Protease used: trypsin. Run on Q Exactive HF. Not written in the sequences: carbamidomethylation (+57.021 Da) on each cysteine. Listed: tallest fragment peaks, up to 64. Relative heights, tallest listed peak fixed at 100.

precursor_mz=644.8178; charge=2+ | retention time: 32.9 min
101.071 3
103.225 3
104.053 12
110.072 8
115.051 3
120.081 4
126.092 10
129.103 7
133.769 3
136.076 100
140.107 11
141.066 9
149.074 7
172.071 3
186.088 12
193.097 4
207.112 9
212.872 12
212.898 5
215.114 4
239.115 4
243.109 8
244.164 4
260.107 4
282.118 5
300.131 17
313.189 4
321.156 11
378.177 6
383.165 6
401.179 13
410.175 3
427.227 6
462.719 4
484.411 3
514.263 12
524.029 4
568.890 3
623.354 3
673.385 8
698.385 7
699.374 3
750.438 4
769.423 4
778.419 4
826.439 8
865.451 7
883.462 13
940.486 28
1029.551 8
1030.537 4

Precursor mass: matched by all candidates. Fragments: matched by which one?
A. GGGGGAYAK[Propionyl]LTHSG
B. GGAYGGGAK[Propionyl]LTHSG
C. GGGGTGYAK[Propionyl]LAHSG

B, peptide GGAYGGGAK[Propionyl]LTHSG. b and y ions that find a matching peak: 7 for A, 10 for B and 3 for C.

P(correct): 90%
Annotation: Imm-H (110.072), b2 (115.051), Imm-Y (136.076), GGG internal (172.071), b3 (186.088), TH internal (239.115), GGGA internal (243.109), y3-H2O (282.118), y3 (300.131), GAK[Propionyl] internal (313.189), y4-H2O (383.165), y4 (401.179), y5 (514.263), y6 (698.385), y7 (769.423), y8 (826.439), y9-H2O (865.451), y9 (883.462), y10 (940.486)